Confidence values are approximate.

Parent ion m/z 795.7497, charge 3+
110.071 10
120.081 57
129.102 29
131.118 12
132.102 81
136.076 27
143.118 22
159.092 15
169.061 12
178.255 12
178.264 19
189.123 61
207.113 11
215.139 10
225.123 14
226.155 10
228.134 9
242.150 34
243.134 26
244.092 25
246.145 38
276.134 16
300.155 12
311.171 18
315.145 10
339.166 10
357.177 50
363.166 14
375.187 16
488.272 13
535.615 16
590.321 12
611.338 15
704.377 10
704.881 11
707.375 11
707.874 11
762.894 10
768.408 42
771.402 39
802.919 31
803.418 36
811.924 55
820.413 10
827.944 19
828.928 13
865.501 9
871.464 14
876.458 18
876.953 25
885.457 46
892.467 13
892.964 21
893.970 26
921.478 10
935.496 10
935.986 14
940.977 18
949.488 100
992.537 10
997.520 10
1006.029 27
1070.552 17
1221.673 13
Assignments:
y1 132.10
y2 189.12
y3 246.15
y4 375.19
y5 488.27
b2 242.15
b3 357.18
b11 1221.67
b11++ 611.34
b12++ 704.38
b13++ 768.41
b14++ 811.92
b15++ 885.46
b16++ 949.49
b17++ 1006.03
b18++ 1070.55
y3-H2O 228.13
b2-NH3 225.12
b3-H2O 339.17
b6-H2O++ 311.17
b8-NH3 892.47
b14-H2O++ 802.92
b14-NH3++ 803.42
b15-H2O++ 876.46
b15-NH3++ 876.95
b16-NH3++ 940.98
b17-NH3++ 997.52
LE-CO internal 215.14
PK internal 226.16
LE internal 243.13
QD internal 244.09
FQ internal 276.13
LEG internal 300.16
QW internal 315.15
QSF internal 363.17
imm F 120.08
imm W 159.09
b12++ 13C 704.88
Top hit: IQDPKGNRIAQWQSFQLEGGL
Confidence: very high, 99%
Close rivals: none in contention
Mods: none | Monoisotopic mass: 2384.2237 Da | Cleavages seen: 12 of 20 | From protein: Alpha-2-macroglobulin (A2M, P01023) | Protein positions: 167-187 | Organism: Homo sapiens | Order not shown by the fragments: I1-Q2, P4-Q11

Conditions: The sample derives from Homo sapiens. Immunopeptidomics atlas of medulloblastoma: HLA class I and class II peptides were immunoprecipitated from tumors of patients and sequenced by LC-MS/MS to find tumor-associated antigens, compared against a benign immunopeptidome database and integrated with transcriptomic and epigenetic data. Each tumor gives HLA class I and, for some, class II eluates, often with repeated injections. Sample conditions: material: brain tumor tissue; clinical group: medulloblastoma; extract: HLA class II immunoprecipitation (Tü39 and L243). No protease was used to prepare these peptides. Setup: Orbitrap Fusion Lumos, HCD.